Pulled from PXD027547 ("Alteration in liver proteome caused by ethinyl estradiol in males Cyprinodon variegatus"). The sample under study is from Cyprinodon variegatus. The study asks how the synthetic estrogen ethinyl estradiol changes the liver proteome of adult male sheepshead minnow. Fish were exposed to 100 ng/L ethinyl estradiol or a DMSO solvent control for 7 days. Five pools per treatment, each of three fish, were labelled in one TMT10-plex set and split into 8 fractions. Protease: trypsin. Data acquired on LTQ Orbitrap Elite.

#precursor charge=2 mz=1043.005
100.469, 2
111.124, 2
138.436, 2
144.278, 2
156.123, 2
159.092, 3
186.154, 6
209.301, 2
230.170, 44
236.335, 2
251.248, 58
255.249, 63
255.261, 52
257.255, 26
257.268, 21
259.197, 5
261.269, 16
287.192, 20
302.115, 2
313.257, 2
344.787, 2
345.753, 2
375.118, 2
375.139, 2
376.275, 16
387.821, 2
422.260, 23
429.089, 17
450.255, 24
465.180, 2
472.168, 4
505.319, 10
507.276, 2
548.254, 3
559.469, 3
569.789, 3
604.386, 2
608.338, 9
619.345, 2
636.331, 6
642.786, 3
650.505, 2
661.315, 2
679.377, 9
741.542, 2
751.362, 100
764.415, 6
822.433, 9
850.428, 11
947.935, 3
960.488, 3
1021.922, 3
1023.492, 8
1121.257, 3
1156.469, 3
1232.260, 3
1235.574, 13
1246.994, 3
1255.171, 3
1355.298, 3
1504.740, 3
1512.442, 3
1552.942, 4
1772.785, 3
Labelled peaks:
| m/z | ion |
|---|---|
| 376.275 | y1 +K[+229.1629] |
| 505.319 | y2 +E |
| 604.386 | y3 +V |
| 764.415 | y4 +C[+57.0215] |
| 1023.492 | y7 +GSD |
| 1235.574 | y9 +PD |
| 287.192 | b1 +[+229.1629]-G |
| 450.255 | b2 +Y |
| 636.331 | b3 +W |
| 751.362 | b4 +D |
| 850.428 | b5 +V |
| 259.197 | a1 |
| 422.260 | a2 |
| 608.338 | a3 |
| 822.433 | a5 |
| 472.168 | int. PDGSD |
| 159.092 | imm(W) |
| 230.170 | cleaved tag |
Top candidate: [+229.1629]-GYWDVPDGSDC[+57.0215]VEK[+229.1629]
Probability: 99%
Intensity explained: 47%; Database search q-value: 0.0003; Protein: NADH dehydrogenase [ubiquinone] 1 alpha subcomplex subunit 11 (A0A3Q2CXQ5); Residues: 2-15; Species: Cyprinodon variegatus